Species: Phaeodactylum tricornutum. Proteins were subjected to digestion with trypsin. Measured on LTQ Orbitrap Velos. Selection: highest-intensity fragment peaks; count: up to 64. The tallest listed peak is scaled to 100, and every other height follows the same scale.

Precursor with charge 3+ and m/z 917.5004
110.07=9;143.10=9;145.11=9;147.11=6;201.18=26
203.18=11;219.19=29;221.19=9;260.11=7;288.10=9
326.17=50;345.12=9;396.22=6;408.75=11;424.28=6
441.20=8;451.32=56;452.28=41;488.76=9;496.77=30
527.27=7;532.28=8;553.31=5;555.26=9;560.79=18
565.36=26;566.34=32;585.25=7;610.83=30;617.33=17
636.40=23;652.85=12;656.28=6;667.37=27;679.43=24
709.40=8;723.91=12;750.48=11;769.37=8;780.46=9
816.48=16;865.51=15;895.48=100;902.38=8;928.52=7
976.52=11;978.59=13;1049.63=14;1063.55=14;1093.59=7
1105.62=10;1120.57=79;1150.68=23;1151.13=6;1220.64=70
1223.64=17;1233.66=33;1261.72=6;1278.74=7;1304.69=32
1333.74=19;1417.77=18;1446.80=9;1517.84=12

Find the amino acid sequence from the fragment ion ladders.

The 3+ precursor ion, m/z 917.5004, has neutral mass 2749.479 Da.

y series, read from the C-terminus, starting from water plus a proton (19.018):
y1 451.32: +432.30 = K(+304.21)
y2 566.34: +115.02 = D
y3 679.43: +113.09 = L/I
y4 816.48: +137.05 = H
y5 976.52: +160.04 = C(+57.02)
y6 1063.55: +87.03 = S
y7 1120.57: +57.02 = G
y8 1233.66: +113.09 = L/I
y9 1304.69: +71.03 = A
y10 1417.77: +113.08 = L/I
End of the y ladder to MH+: 1332.72 = an unassigned stretch

From the N-terminus, the b series, with one proton (1.007) as its origin:
b1 452.28: +451.27 = F with the terminal +304.21
b2 565.36: +113.08 = L/I
b3 636.40: +71.04 = A
b5 780.46: +144.06 = a gap, perhaps G + S
b6 895.48: +115.02 = D
b8 1105.62: +210.14 = a gap, perhaps L/I + P
b9 1220.64: +115.02 = D
b10 1333.74: +113.10 = L/I

From these steps alone: [+304.2054]-FLA[gap 144.06]D[gap 210.14]DLLALGSC[+57.0215]HLDK[+304.2054]. L is written for L/I.

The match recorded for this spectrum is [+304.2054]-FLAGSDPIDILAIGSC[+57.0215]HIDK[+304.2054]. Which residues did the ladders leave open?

The gap of 144.06 is GS, calculated 144.053.
The gap of 210.14 is PI, calculated 210.137.
Calculated mass 2749.493 Da; observed 2749.479 Da.

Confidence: 99%
Fragment annotation:
Imm-H 110.07
DPI internal 326.17
y4++ 408.75
a1+ 424.28
DPID internal 441.20
y1+ 451.32
b1+ 452.28
y5++ 488.76
y6++ 532.28
y7++ 560.79
b2+ 565.36
y2+ 566.34
y8++ 617.33
b3+ 636.40
y9++ 652.85
y3+ 679.43
y10++ 709.40
b5+ 780.46
y4+ 816.48
b6+ 895.48
y14++ 928.52
y5+ 976.52
y6+ 1063.55
b8+ 1105.62
y7+ 1120.57
b9+ 1220.64
y8+ 1233.66
y9+ 1304.69
b10+ 1333.74
y10+ 1417.77
b11+ 1446.80
b12+ 1517.84